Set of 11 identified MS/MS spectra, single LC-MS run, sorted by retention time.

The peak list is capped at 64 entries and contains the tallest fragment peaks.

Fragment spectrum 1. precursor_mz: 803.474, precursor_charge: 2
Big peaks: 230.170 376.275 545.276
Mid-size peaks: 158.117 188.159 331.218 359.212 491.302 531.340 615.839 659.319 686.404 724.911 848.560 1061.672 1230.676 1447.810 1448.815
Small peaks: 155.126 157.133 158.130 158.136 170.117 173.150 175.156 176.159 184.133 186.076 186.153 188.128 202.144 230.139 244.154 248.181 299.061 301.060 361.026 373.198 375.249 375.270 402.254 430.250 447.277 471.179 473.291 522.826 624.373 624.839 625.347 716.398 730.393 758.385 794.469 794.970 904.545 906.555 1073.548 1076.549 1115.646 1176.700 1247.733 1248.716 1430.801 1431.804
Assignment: (+229.16)-EADNVK(+229.16)DK(+229.16) (confidence 99%)
Modifications: a TMT 6/10/11-plex tag on the N-terminus, a TMT 6/10/11-plex tag on K6 and a TMT 6/10/11-plex tag on K8 | Backbone bonds with an ion: 7 of 7 | Species: Mus musculus
Peak assignments: 230.170 = tag ion, 331.218 = a1, 359.212 = b1, 376.275 = y1, 402.254 = a2, 430.250 = b2, 473.291 = y2-H2O, 491.302 = y2, 522.826 = y5-NH3^2, 531.340 = y5^2, 545.276 = b3, 615.839 = b7^2, 624.373 = y7^2, 659.319 = b4, 686.404 = int(DNVK(+229.16)), 730.393 = a5, 758.385 = b5, 794.469 = precursor-H2O^2, 794.970 = precursor-H2O^2+i, 848.560 = y3, 1061.672 = y5, 1115.646 = b6, 1176.700 = y6, 1230.676 = b7, 1247.733 = y7

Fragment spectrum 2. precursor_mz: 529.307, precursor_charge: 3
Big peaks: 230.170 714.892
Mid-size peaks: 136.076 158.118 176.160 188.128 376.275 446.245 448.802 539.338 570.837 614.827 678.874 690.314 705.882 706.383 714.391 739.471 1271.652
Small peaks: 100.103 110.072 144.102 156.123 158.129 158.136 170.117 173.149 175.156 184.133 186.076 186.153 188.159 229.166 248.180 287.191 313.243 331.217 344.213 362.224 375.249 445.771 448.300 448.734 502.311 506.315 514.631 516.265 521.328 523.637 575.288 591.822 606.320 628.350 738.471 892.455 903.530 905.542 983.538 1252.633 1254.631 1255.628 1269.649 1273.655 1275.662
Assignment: (+229.16)-TDEDK(+229.16)YK(+229.16) (confidence 99%)
Modifications: a TMT 6/10/11-plex tag on the N-terminus, a TMT 6/10/11-plex tag on K5 and a TMT 6/10/11-plex tag on K7 | Backbone bonds with an ion: 6 of 6 | Species: Mus musculus
Peak assignments: 136.076 = immonium Y, 230.170 = tag ion, 331.217 = b1, 376.275 = y1, 446.245 = b2, 448.802 = y3^2, 506.315 = y4^2, 521.328 = y2-H2O, 539.338 = y2, 570.837 = y5^2, 575.288 = b3, 628.350 = y6^2, 690.314 = b4

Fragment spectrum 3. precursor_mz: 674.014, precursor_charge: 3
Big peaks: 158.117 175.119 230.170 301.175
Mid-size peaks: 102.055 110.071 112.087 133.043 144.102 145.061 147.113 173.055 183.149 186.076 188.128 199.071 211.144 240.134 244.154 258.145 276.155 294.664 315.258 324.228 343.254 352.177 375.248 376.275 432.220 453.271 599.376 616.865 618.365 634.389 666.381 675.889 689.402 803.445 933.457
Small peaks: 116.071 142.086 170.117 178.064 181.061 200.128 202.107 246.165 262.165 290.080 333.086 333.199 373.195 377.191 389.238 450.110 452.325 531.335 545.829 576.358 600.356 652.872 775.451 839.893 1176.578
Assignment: (+229.16)-LSTSANTGQIDDRQER (confidence 99%)
Modifications: a TMT 6/10/11-plex tag on the N-terminus | Backbone bonds with an ion: 9 of 15 | Species: Mus musculus
Peak assignments: 102.055 = immonium E, 112.087 = immonium R-NH3, 175.119 = y1, 230.170 = tag ion, 294.664 = y4^2, 315.258 = a1, 343.254 = b1, 352.177 = y5^2, 432.220 = y3, 531.335 = b3, 600.356 = b4-H2O, 618.365 = b4, 689.402 = b5, 775.451 = a6, 803.445 = b6

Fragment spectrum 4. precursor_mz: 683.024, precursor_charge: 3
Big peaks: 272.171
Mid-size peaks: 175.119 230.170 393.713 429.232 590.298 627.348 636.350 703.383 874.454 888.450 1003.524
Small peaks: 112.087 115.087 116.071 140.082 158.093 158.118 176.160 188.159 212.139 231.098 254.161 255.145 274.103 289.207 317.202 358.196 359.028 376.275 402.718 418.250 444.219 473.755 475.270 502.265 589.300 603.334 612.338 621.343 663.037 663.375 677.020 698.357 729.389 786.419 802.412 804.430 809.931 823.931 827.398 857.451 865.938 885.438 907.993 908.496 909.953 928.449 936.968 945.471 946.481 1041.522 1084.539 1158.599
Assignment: (+229.16)-STGDITAAGVTEASREPR (confidence 99%)
Modifications: a TMT 6/10/11-plex tag on the N-terminus | Backbone bonds with an ion: 12 of 17 | Species: Mus musculus
Peak assignments: 112.087 = immonium R-NH3, 158.093 = y1-NH3, 175.119 = y1, 230.170 = tag ion, 231.098 = int(TE), 254.161 = y2-H2O, 255.145 = y2-NH3, 272.171 = y2, 274.103 = int(TGD), 289.207 = a1, 317.202 = b1, 358.196 = y6^2, 418.250 = b2, 444.219 = int(EASR), 475.270 = b3, 590.298 = b4, 677.020 = precursor-H2O^3, 698.357 = y6-NH3, 703.383 = b5, 729.389 = y14^2, 786.419 = b6-H2O, 804.430 = b6, 823.931 = b15^2, 827.398 = y7-NH3, 857.451 = b7-H2O, 865.938 = y17^2, 888.450 = b16^2, 928.449 = y8-NH3, 945.471 = y8, 946.481 = y8+i, 1003.524 = b9, 1084.539 = y10-NH3

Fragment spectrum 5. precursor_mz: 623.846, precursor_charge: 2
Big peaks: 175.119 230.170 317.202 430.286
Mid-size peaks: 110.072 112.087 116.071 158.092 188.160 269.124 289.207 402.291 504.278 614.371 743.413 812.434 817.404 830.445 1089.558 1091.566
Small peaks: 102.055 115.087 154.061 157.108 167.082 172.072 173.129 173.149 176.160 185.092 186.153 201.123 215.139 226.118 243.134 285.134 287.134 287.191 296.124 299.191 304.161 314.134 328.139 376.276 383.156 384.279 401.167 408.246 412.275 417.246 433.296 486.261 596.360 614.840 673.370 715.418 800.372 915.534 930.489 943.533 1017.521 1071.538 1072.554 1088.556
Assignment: (+229.16)-SLPSESLER (confidence 99%)
Modifications: a TMT 6/10/11-plex tag on the N-terminus | Backbone bonds with an ion: 7 of 8 | Species: Mus musculus
Peak assignments: 102.055 = immonium E, 112.087 = immonium R-NH3, 157.108 = y1-H2O, 158.092 = y1-NH3, 167.082 = int(PS-H2O), 173.129 = int(SL-CO), 175.119 = y1, 185.092 = int(PS), 201.123 = int(SL), 215.139 = int(LE-CO), 230.170 = tag ion, 243.134 = int(LE), 287.134 = y2-NH3, 289.207 = a1, 296.124 = int(PSE-H2O), 304.161 = y2, 314.134 = int(PSE), 317.202 = b1, 401.167 = int(PSES), 402.291 = a2, 412.275 = b2-H2O, 417.246 = y3, 430.286 = b2, 504.278 = y4, 596.360 = b4-H2O, 614.371 = b4, 614.840 = precursor-H2O^2, 715.418 = a5, 743.413 = b5, 800.372 = y7-NH3, 812.434 = b6-H2O, 817.404 = y7, 830.445 = b6, 915.534 = a7, 930.489 = y8, 943.533 = b7

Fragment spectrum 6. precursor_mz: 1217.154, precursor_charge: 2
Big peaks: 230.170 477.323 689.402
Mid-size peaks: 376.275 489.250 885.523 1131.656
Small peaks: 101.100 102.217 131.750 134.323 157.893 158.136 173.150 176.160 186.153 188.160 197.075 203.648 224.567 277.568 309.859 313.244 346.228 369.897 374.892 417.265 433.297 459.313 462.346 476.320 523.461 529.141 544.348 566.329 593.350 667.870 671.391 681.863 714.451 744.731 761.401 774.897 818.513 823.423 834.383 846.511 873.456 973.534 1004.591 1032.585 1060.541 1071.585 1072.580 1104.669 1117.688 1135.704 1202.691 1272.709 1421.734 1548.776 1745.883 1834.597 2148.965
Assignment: (+229.16)-GSDK(+229.16)WVAC(+57.02)GEPVPDTK(+229.16) (confidence 99%)
Modifications: a TMT 6/10/11-plex tag on the N-terminus, a TMT 6/10/11-plex tag on K4, carbamidomethylation on C8 and a TMT 6/10/11-plex tag on K16 | Backbone bonds with an ion: 11 of 15 | Species: Mus musculus
Peak assignments: 230.170 = tag ion, 346.228 = a2, 376.275 = y1, 459.313 = y2-H2O, 477.323 = y2, 489.250 = b3, 544.348 = int(K(+229.16)W), 671.391 = y4-H2O, 681.863 = b8^2, 689.402 = y4, 714.451 = int(K(+229.16)WVA), 774.897 = b10^2, 818.513 = a4, 823.423 = b11^2, 846.511 = b4, 885.523 = y6, 1004.591 = a5, 1032.585 = b5, 1071.585 = y8, 1072.580 = y8+i, 1131.656 = b6, 1202.691 = b7, 1548.776 = b10

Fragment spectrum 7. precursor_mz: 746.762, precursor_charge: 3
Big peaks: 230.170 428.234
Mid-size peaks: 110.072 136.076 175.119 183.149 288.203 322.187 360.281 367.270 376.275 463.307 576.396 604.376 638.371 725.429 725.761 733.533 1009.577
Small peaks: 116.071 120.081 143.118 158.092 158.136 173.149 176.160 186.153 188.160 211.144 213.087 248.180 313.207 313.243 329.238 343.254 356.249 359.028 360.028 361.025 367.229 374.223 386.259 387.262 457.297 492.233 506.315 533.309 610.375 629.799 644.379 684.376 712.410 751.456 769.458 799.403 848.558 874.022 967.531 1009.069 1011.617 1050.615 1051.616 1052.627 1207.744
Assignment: (+229.16)-M(+15.99)DPILSEPVYDK(+229.16)K(+229.16) (confidence 99%)
Modifications: a TMT 6/10/11-plex tag on the N-terminus, oxidation on M1, a TMT 6/10/11-plex tag on K12 and a TMT 6/10/11-plex tag on K13 | Backbone bonds with an ion: 7 of 12 | Species: Mus musculus
Peak assignments: 136.076 = immonium Y, 230.170 = tag ion, 367.270 = y2^2, 376.275 = y1, 428.234 = b2-CH4SO, 492.233 = b2, 506.315 = y4^2, 604.376 = y6^2, 638.371 = b4-CH4SO, 712.410 = y8^2, 725.429 = precursor-CH4SO^3, 725.761 = precursor-CH4SO^3+i, 733.533 = y2, 751.456 = b5-CH4SO, 848.558 = y3, 874.022 = y11^2, 967.531 = b7-CH4SO, 1011.617 = y4, 1207.744 = y6

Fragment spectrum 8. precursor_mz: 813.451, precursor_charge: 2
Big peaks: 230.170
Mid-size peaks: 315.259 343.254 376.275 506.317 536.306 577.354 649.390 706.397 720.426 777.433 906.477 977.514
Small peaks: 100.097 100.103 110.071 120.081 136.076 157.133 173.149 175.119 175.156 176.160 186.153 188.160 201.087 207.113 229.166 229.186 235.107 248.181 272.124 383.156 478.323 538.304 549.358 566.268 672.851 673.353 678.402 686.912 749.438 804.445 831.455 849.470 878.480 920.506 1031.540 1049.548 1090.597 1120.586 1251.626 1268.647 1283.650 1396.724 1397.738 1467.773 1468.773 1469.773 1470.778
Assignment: (+229.16)-LYAEAEALC(+57.02)K(+229.16) (confidence 99%)
Modifications: a TMT 6/10/11-plex tag on the N-terminus, carbamidomethylation on C9 and a TMT 6/10/11-plex tag on K10 | Backbone bonds with an ion: 9 of 9 | Species: Mus musculus
Peak assignments: 136.076 = immonium Y, 201.087 = int(AE), 207.113 = int(YA-CO), 230.170 = tag ion, 235.107 = int(YA), 272.124 = int(AEA), 315.259 = a1, 343.254 = b1, 376.275 = y1, 478.323 = a2, 506.317 = b2, 536.306 = y2, 549.358 = a3, 577.354 = b3, 649.390 = y3, 678.402 = a4, 706.397 = b4, 720.426 = y4, 749.438 = a5, 777.433 = b5, 804.445 = precursor-H2O^2, 831.455 = y5-H2O, 849.470 = y5, 878.480 = a6, 906.477 = b6, 920.506 = y6, 977.514 = b7, 1031.540 = y7-H2O, 1049.548 = y7, 1090.597 = b8, 1120.586 = y8, 1283.650 = y9

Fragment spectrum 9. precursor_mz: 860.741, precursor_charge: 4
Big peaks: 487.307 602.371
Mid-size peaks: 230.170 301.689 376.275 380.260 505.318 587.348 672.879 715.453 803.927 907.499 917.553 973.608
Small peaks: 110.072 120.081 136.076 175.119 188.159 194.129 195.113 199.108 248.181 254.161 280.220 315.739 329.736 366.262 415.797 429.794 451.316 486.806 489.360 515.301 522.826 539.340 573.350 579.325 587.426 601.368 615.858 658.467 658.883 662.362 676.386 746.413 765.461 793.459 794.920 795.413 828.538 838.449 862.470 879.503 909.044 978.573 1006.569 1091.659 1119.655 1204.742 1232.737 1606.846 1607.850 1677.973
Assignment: (+229.16)-K(+229.16)ATVDAEGNFDPRPVETLNVIIPEK(+229.16) (confidence 99%)
Modifications: a TMT 6/10/11-plex tag on the N-terminus, a TMT 6/10/11-plex tag on K1 and a TMT 6/10/11-plex tag on K25 | Backbone bonds with an ion: 17 of 24 | Species: Mus musculus
Peak assignments: 120.081 = immonium F, 230.170 = tag ion, 254.161 = int(PR), 301.689 = y3^2, 329.736 = b2^2, 376.275 = y1, 380.260 = b3^2, 429.794 = b4^2, 487.307 = b5^2, 505.318 = y2, 522.826 = b6^2, 579.325 = int(PRPVE), 587.348 = b7^2, 587.426 = b1, 602.371 = y3, 615.858 = b8^2, 658.467 = b2, 672.879 = b9^2, 715.453 = y4, 746.413 = b10^2, 794.920 = b11-H2O^2, 795.413 = b11-NH3^2, 803.927 = b11^2, 828.538 = y5, 838.449 = b19^3, 909.044 = y14-NH3^2, 917.553 = y14^2, 973.608 = b5, 1606.846 = b11, 1607.850 = b11+i

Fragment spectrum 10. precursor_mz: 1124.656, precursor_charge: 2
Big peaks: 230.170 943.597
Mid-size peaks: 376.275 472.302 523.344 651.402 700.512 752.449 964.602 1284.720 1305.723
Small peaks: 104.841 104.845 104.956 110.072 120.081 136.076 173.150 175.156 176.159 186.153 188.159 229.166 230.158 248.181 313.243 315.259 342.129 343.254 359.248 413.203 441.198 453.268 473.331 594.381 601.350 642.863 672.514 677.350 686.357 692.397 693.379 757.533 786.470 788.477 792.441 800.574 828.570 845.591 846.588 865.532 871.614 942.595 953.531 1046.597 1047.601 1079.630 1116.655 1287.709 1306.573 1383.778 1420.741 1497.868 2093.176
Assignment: (+229.16)-LK(+229.16)GADPEDVITGAFK(+229.16) (confidence 99%)
Modifications: a TMT 6/10/11-plex tag on the N-terminus, a TMT 6/10/11-plex tag on K2 and a TMT 6/10/11-plex tag on K15 | Backbone bonds with an ion: 13 of 14
Peak assignments: 120.081 = immonium F, 230.170 = tag ion, 315.259 = a1, 342.129 = int(DPE), 343.254 = b1, 359.248 = y1-NH3, 376.275 = y1, 441.198 = int(PEDV), 523.344 = y2, 594.381 = y3, 601.350 = int(K(+229.16)GAD), 642.863 = b8^2, 651.402 = y4, 672.514 = a2, 692.397 = b9^2, 700.512 = b2, 752.449 = y5, 757.533 = b3, 800.574 = a4, 828.570 = b4, 865.532 = y6, 943.597 = b5, 953.531 = y14^2, 964.602 = y7, 1079.630 = y8, 1284.720 = b8, 1287.709 = y10-H2O, 1305.723 = y10, 1383.778 = b9, 1420.741 = y11

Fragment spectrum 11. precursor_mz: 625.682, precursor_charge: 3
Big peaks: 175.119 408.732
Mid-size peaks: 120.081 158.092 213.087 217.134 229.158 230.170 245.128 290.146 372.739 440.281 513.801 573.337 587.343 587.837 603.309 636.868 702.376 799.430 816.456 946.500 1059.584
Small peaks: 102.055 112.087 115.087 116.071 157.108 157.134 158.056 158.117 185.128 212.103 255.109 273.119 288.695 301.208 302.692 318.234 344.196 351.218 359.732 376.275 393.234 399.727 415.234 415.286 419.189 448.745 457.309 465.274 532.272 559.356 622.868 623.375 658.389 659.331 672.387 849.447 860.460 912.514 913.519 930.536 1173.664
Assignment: (+229.16)-ARFPDLPFVALEDR (confidence 99%)
Modifications: a TMT 6/10/11-plex tag on the N-terminus | Backbone bonds with an ion: 13 of 13 | Species: Mus musculus
Peak assignments: 102.055 = immonium E, 112.087 = immonium R-NH3, 120.081 = immonium F, 157.108 = y1-H2O, 157.134 = int(AL-CO), 158.092 = y1-NH3, 175.119 = y1, 185.128 = int(AL), 213.087 = int(PD), 217.134 = int(FP-CO), 229.158 = b2^2, 230.170 = tag ion, 245.128 = int(FP), 273.119 = y2-NH3, 290.146 = y2, 301.208 = b1, 302.692 = b3^2, 344.196 = int(PFV), 351.218 = b4^2, 399.727 = b5-H2O^2, 408.732 = b5^2, 415.234 = int(PFVA), 419.189 = y3, 440.281 = b2-NH3, 457.309 = b2, 465.274 = b6^2, 513.801 = b7^2, 532.272 = y4, 603.309 = y5, 636.868 = b9^2, 672.387 = b10^2, 702.376 = y6, 799.430 = b5-NH3, 816.456 = b5, 849.447 = y7, 912.514 = b6-NH3, 946.500 = y8, 1059.584 = y9, 1173.664 = b8

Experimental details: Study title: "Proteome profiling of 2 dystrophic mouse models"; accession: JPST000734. Organism: Mus musculus. Recorded for this sample: strain: C57BL/6 background; material: tibialis anterior muscle; health: mixed: healthy and Duchenne muscular dystrophy models; multiplexed genotypes: wild type, mdx, mdx52 (3 mice each); fraction: IEF fraction 52. Digestion: trypsin. Data were collected with HCD fragmentation on Q Exactive.